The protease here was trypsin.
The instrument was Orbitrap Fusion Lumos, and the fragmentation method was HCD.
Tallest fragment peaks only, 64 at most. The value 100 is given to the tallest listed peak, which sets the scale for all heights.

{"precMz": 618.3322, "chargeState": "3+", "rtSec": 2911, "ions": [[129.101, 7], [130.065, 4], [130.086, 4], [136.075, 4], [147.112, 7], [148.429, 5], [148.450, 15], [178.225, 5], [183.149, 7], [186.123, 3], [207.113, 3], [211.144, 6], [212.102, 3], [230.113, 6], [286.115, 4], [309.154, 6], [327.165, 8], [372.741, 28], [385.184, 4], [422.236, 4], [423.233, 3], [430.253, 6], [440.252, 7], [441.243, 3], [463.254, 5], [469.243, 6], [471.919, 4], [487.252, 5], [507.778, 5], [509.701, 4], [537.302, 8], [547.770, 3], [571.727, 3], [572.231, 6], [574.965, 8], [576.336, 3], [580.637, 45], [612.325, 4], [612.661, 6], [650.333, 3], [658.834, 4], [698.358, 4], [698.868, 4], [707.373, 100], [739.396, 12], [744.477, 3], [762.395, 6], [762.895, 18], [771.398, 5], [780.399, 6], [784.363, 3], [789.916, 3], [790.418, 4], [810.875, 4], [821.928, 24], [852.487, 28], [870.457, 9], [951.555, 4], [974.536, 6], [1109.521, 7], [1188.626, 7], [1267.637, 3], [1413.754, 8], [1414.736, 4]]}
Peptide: LPTQPQDVDDVRITQK (almost certain)
Mods: none | Molecular formula: C79H133N23O28 | Calculated monoisotopic mass: 1851.9690 Da | Error: +3.1 ppm | Explained intensity: 72% | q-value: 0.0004 | Precursor neutral mass: 1851.975 Da | Termini: one end was not made by the enzyme | Order not shown by the fragments: V11-I13
Ion assignments: y1+ 147.112, y6+ 744.477, y6++ 372.741, y7++ 430.253, y8+ 974.536, y10+ 1188.626, y11++ 658.834, y12+ 1413.754, y12++ 707.373, y13++ 771.398, y14++ 821.928, y15++ 870.457, y15+++ 580.637, b2+ 211.144, b4+ 440.252, b5+ 537.302, b7+ 780.399, b10+ 1109.521, b13++ 739.396, b14++ 789.916, y1-H2O+ 129.101, y1-NH3+ 130.086, y11-NH3++ 650.333, y12-H2O++ 698.358, y12-NH3++ 698.868, y13-H2O++ 762.395, y13-NH3++ 762.895, b4-H2O+ 422.236, a2+ 183.149, precursor-H2O+++ 612.325, precursor-NH3+++ 612.661, internal-TQ-H2O 212.102, internal-TQ 230.113, internal-PTQ-H2O 309.154, internal-PTQ 327.165, b14++ isotope 790.418